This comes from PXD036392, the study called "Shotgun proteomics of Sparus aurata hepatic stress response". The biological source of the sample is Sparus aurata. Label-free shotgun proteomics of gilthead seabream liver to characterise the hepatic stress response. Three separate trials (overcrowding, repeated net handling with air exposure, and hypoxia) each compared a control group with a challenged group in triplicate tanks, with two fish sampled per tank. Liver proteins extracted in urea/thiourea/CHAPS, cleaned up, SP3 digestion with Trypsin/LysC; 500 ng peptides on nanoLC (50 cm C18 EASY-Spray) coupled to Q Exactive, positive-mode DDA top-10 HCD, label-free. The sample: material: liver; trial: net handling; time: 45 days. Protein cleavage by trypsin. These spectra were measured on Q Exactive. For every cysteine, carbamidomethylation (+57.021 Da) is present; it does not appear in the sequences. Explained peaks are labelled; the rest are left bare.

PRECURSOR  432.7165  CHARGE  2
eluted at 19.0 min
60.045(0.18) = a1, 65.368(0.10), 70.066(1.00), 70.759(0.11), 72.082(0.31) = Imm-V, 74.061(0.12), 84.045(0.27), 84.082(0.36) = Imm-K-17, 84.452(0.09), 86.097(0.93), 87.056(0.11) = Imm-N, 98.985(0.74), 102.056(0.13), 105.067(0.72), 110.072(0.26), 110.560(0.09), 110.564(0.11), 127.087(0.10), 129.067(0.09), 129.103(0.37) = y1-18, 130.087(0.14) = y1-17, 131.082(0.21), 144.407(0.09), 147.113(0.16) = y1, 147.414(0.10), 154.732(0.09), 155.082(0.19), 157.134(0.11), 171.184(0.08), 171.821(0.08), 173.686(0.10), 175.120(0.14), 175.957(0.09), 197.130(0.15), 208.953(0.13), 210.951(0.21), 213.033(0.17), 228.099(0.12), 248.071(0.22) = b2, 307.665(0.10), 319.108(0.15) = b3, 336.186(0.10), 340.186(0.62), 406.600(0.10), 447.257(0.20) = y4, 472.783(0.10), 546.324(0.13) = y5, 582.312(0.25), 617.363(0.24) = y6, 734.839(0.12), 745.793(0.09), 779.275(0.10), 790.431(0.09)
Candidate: SCAVSNVK
Confidence: 98%
Modifications: only the fixed ones
Theoretical neutral mass: 863.4171 Da
Mass error: +1.6 ppm
Bond coverage: 4 of 7
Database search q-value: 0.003
From protein: Aldehyde dehydrogenase 1 family member L1 (ALDH1L1, A0A671UEE5)
Residues: 709-716
Taxon: Sparus aurata
Precursor neutral mass: 863.418 Da
Residues the ladder does not order: S1-C2, S5-V7